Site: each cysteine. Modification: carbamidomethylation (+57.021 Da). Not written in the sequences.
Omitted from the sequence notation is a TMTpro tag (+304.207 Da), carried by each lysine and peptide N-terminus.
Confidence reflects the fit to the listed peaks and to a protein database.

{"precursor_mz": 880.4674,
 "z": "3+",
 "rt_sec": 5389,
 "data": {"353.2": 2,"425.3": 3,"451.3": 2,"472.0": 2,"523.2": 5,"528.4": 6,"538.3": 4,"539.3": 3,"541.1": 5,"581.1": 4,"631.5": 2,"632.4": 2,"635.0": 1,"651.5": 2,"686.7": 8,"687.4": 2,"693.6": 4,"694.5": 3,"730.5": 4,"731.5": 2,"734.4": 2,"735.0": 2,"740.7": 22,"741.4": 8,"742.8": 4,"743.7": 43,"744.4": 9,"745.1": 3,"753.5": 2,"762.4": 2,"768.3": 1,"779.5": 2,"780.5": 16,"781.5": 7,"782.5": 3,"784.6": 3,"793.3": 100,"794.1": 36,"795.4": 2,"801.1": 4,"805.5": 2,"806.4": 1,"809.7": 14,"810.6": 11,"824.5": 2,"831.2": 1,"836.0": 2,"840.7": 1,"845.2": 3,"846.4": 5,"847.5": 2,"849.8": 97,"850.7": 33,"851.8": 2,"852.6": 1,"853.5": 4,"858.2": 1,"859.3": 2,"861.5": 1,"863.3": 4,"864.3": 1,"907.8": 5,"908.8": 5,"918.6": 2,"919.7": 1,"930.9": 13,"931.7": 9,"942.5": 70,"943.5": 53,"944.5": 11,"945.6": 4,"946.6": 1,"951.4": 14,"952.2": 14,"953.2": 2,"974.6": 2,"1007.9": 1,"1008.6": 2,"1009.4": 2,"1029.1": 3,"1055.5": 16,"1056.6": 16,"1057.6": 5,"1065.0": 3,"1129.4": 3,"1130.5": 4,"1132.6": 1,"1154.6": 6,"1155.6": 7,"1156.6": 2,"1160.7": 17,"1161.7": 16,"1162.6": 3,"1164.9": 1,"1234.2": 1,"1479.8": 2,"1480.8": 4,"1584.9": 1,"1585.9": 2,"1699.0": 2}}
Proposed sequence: TSLSSPPWPEVVLPDPVEETR
Confidence: 90%
Runners-up: none
PTMs: only the fixed ones
Formula: C113[13C]7H188N26[15N]2O38
Theoretical neutral mass: 2638.3815 Da
Share of listed intensity explained: 57%
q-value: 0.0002
Observed mass: 2638.380 Da
Annotated peaks:
793.3 → b12^2
849.8 → b13^2
942.5 → y8
943.5 → y8+i
743.7 → b11^2
740.7 → y13^2
1160.7 → b8
780.5 → b5
1055.5 → y9
930.9 → y16^2
781.5 → b5+i
528.4 → y9^2
1154.6 → y10
693.6 → b4
730.5 → y6
472.0 → y8^2
974.6 → b7
1479.8 → y13
1584.9 → b12

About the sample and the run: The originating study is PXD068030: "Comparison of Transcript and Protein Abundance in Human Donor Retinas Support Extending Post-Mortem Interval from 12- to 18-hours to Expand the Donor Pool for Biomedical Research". The sample analysed here came from Homo sapiens. Conditions of this sample: material: retina (macular punch inferior to fovea); mixed in multiplex: post-mortem interval 12 h and 18 h, 7 donors; fraction: high pH fraction 24% acetonitrile. Enzyme used for proteolysis: trypsin. Fragmentation was carried out by CID, with Orbitrap Eclipse as the instrument. MS2 resolution: low (0.5 m/z tolerance).